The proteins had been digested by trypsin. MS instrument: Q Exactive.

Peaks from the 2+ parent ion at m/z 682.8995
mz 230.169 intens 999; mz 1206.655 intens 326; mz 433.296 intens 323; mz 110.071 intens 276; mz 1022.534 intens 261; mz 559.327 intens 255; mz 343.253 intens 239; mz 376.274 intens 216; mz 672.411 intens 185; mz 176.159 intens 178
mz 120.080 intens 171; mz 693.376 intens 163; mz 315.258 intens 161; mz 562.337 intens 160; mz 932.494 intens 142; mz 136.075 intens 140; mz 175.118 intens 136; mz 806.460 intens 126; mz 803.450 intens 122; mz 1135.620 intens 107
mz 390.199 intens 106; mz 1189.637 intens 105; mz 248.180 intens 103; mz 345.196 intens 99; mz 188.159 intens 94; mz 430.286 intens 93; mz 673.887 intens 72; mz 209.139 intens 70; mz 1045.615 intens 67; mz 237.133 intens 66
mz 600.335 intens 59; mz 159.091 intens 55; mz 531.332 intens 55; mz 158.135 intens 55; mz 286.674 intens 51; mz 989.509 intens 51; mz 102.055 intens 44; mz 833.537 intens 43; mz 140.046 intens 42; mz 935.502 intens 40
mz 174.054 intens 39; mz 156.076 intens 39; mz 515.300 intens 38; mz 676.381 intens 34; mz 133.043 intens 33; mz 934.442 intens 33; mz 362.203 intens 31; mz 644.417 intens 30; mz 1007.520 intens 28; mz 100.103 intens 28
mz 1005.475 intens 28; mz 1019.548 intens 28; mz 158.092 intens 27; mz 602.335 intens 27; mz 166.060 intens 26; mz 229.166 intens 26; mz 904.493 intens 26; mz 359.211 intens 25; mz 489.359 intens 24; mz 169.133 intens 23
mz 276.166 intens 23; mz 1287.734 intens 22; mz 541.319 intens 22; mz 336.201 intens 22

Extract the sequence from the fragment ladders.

The precursor appears at m/z 682.8995 with charge 2+; its neutral mass is 1363.784 Da.

We read the y series from the C-terminus, starting from water plus a proton (19.018):
y1 376.274: +357.256 = K(+229.16)
y2 433.296: +57.022 = G
y3 562.337: +129.041 = E
y4 693.376: +131.039 = M
y5 806.460: +113.084 = L/I
y6 935.502: +129.042 = E
y7 1022.534: +87.032 = S
What is left from the last y ion to MH+: 342.26 = L/I with the terminal +229.16

b series, N-terminal end first, starting from the mass of a proton (1.007):
b1 343.253: +342.246 = L/I with the terminal +229.16
b2 430.286: +87.033 = S
b3 559.327: +129.041 = E
b4 672.411: +113.084 = L/I
b5 803.450: +131.039 = M
b6 932.494: +129.044 = E
b7 989.509: +57.015 = G
Remainder from the last b ion to MH+ minus water: 357.27 = K(+229.16)

Assigned peptide (+229.16)-LSELMEGK(+229.16), theoretical mass 1363.779 Da. These steps cannot tell L from I.

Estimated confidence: 99%
Fragment ions: {"376.274": "y1", "433.296": "y2", "562.337": "y3", "693.376": "y4", "806.460": "y5", "935.502": "y6", "1022.534": "y7", "343.253": "b1", "430.286": "b2", "559.327": "b3", "672.411": "b4", "803.450": "b5", "932.494": "b6", "989.509": "b7", "541.319": "b3-H2O", "315.258": "a1", "531.332": "a3", "644.417": "a4", "904.493": "a6", "673.887": "precursor-H2O 2+", "102.055": "imm E", "230.169": "tag ion"}